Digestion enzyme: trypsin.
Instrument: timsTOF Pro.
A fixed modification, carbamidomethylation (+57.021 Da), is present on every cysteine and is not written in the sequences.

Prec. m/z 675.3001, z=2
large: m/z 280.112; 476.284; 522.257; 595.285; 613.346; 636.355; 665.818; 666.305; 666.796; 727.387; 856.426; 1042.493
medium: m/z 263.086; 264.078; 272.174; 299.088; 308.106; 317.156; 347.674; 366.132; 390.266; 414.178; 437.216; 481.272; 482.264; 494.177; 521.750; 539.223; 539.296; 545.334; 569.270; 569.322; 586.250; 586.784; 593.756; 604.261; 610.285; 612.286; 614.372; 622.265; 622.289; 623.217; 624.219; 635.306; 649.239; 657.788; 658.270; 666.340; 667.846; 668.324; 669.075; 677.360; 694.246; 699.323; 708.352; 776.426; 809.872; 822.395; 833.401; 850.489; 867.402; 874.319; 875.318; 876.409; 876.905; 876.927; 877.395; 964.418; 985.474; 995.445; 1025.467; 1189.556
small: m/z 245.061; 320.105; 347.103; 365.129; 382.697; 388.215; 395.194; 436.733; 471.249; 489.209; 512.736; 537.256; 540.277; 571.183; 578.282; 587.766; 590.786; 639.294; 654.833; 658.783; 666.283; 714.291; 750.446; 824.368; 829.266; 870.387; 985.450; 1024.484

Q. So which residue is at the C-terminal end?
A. The residue is arginine (R).

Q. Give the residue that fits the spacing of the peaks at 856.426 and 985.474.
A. Here the gap is 129.048, a match for glutamate (E) with its residue mass of 129.043.

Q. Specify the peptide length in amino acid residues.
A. Number of residues: 11.

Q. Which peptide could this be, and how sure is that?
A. CFGEENHSTLR - almost certain

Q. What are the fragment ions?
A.
280.112	a2+
308.106	b2+
365.129	b3+
476.284	y4+
494.177	b4+
521.750	y9++
595.285	y10++
613.346	y5+
623.217	b5+
666.796	precursor-NH3++
727.387	y6+
856.426	y7+
874.319	b7+
875.318	b7+ iso1
985.474	y8+
1024.484	y9-H2O+
1025.467	y9-NH3+
1042.493	y9+
1189.556	y10+

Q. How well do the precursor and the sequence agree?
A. Taking 675.2988 as the calculated m/z, the error equals +2.0 ppm.

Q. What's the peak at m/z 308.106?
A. At m/z 308.106: b2+, corresponding to the first 2 residues (CF), charge 1+.

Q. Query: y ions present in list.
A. y4, y5, y6, y7, y8, y9 and y10.